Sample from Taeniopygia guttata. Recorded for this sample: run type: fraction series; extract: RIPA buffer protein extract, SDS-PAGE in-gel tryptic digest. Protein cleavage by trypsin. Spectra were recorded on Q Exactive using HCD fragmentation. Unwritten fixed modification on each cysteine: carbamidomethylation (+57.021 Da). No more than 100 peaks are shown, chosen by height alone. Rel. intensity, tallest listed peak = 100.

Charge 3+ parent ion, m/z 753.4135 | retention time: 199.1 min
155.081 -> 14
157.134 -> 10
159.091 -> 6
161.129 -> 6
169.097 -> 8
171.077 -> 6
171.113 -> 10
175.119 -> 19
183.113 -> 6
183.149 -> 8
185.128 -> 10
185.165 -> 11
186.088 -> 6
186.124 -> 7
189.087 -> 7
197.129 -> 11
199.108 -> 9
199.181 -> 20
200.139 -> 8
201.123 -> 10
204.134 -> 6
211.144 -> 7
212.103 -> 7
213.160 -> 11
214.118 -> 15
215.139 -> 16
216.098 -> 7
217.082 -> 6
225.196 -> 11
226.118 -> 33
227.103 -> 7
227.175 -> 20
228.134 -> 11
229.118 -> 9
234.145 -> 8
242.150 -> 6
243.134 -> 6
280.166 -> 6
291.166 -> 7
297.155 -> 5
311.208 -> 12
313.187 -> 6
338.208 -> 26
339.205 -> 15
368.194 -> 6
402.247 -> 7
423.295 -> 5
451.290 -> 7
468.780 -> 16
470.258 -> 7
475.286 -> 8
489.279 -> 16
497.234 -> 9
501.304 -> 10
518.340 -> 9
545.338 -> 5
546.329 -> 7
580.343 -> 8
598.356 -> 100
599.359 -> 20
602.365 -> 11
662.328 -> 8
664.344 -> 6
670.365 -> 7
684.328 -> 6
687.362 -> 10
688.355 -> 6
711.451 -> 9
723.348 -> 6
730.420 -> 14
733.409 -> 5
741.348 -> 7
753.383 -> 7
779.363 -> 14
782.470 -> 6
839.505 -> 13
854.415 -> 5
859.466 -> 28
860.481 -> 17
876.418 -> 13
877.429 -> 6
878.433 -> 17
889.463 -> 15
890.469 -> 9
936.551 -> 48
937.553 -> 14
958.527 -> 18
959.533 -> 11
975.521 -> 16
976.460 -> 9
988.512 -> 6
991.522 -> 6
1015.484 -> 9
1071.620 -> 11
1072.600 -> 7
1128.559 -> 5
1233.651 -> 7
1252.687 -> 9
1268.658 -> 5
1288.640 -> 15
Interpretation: (pyro)-QILLGPNTGLSGGMPGALPPLSGK (0.90)
Mods: cyclisation to pyroglutamate on the N-terminus
Molecular formula: C101H168N26O30S
Calculated mass: 2257.2140 Da
Precursor error: +2.0 ppm
Intensity explained: 34%
Protein: Mitochondrial import receptor subunit TOM22 homolog (TOMM22, A0A674HEG1)
Position in protein: 113-136
Precursor neutral mass: 2257.219 Da
Stretches of unproven order: Q1-L3, G5-L10, S11-M14, A17-L18, P20-L21, G23-K24
Marked peaks: 186.124 [y2-H2O] | 197.129 [a2] | 204.134 [y2] | 226.118 [internal-PGA] | 242.150 [y5-H2O++] | 291.166 [y3] | 338.208 [b3] | 339.205 [internal-PGAL] | 423.295 [a4] | 451.290 [b4] | 468.780 [y10++] | 501.304 [y5] | 580.343 [y6-H2O] | 598.356 [y6] | 599.359 [y6 M+1] | 782.470 [y8] | 839.505 [y9] | 859.466 [b9-H2O] | 936.551 [y10] | 937.553 [y10 M+1] | 1268.658 [y14]